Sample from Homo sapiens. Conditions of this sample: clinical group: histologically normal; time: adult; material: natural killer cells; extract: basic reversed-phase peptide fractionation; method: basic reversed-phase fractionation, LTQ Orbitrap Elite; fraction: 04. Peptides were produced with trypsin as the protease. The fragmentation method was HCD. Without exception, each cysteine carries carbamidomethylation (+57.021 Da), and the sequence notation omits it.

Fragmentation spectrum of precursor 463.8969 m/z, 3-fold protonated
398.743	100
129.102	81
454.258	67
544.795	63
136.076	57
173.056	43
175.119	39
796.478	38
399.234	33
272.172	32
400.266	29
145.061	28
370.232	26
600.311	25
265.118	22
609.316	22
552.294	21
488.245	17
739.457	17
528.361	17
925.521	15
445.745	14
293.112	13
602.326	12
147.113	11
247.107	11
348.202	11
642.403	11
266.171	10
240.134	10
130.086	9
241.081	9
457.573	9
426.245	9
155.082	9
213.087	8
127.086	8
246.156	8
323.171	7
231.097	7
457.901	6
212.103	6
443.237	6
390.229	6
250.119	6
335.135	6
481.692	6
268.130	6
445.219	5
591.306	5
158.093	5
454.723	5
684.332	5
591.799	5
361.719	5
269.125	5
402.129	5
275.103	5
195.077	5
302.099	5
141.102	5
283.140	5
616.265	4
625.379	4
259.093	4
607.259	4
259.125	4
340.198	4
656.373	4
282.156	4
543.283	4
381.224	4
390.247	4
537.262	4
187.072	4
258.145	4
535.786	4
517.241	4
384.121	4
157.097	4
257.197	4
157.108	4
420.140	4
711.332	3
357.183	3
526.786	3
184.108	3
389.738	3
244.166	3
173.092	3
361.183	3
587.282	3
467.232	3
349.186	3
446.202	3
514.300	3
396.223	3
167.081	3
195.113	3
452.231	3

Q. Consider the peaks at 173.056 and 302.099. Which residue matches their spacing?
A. The gap equals 129.043 and corresponds to glutamate (E), which has a residue mass of 129.043.

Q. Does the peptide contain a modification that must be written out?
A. Yes, the peptide bears carbamylation on the N-terminus.

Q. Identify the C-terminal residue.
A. Residue: arginine (R).

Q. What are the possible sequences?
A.
#1 [Carbamyl]-EEYEGPNKKPR (99%)

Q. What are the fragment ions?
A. y1+ (175.119); y2+ (272.172); y3+ (400.266); y4+ (528.361); y5+ (642.403); y6+ (739.457); y6++ (370.232); y7+ (796.478); y7++ (398.743); y8+ (925.521); y9++ (544.795); y10++ (609.316); b1+ (173.056); b2+ (302.099); y1-H2O+ (157.108); y1-NH3+ (158.093); y5-NH3+ (625.379); y6-NH3++ (361.719); y7-NH3++ (390.229); y8-H2O++ (454.258); y9-H2O++ (535.786); y10-H2O++ (600.311); a1+ (145.061); internal GP-CO (127.086); internal GP (155.082); internal PN-CO (184.108); internal EG (187.072); internal PN (212.103); internal KK (257.197); internal EY-CO (265.118); internal GPN (269.125); internal EY-H2O (275.103); internal EY (293.112); internal PNK (340.198); immonium Y (136.076)

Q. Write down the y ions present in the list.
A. y1, y2, y3, y4, y5, y6, y7, y8, y9 and y10.